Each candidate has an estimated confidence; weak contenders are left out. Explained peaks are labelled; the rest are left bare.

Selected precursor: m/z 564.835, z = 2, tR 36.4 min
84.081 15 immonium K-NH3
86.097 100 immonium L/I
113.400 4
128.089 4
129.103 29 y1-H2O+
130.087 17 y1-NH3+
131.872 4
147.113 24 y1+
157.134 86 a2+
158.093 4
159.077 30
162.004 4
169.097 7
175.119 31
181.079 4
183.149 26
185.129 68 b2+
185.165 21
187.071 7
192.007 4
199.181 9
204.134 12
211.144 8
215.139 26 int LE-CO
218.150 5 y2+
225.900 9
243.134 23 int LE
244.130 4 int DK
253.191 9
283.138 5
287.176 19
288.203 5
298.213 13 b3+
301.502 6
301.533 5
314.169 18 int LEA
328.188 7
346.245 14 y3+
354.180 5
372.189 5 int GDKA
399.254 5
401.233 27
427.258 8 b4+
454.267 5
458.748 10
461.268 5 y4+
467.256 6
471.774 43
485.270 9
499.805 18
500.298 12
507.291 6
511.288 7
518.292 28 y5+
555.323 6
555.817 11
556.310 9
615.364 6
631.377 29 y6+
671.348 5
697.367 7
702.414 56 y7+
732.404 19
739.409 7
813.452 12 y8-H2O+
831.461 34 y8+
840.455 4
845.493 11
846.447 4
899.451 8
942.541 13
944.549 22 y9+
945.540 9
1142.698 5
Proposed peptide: ALLEALGDKAK (very high, 99%)
Modifications: none
Molecular formula: C50H89N13O16
Calculated monoisotopic mass: 1127.6550 Da
Matched intensity: 55%
Bonds covered: 9 of 10
Taxon: Streptomyces peucetius
Neutral mass: 1127.655 Da
Order not shown by the fragments: A1-L2

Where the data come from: The sample comes from Streptomyces peucetius subsp. caesius. Digested with trypsin. MS/MS on Q Exactive HF, fragmentation by HCD.